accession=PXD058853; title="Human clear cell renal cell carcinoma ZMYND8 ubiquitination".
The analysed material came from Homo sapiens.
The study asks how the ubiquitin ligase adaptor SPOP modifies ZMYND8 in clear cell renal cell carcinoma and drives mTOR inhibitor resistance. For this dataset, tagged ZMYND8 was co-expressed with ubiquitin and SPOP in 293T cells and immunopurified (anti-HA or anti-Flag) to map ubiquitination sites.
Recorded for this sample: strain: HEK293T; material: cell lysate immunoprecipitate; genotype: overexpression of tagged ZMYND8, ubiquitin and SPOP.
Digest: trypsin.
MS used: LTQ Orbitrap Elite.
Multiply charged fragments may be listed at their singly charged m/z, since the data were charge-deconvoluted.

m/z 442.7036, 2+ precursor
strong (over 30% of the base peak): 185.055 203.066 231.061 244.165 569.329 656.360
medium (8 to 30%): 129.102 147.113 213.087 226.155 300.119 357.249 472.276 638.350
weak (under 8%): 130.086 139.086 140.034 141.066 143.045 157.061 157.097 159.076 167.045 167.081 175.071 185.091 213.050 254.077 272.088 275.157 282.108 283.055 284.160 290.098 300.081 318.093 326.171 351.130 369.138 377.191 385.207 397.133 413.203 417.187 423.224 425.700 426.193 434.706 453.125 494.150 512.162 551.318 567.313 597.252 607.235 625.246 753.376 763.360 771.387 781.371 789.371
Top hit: unassigned